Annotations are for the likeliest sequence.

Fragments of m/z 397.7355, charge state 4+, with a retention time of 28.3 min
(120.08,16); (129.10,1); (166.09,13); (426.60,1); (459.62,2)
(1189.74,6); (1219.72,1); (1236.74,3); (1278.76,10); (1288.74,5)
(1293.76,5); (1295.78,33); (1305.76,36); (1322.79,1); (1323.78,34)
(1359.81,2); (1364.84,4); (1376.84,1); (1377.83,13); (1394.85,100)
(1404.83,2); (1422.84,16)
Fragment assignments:
y1	166.09
b12	1236.74
b13	1323.78
b14	1422.84
b12-NH3	1219.72
b13-H2O	1305.76
b14-H2O	1404.83
a13	1295.78
a14	1394.85
immonium F	120.08
Best match: GRVIRGQRKGAGSVF, probability 0.60
Observed mass: 1586.913 Da

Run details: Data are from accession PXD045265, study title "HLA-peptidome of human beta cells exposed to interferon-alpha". The sample was taken from Homo sapiens. Recorded for this sample: strain: ECN90 beta-cell line; material: pancreatic beta cells; treatment: interferon-alpha; fraction: odd HPLC fractions pool. The peptides went into the measurement without being digested by a protease. Acquisition was done on Q Exactive HF.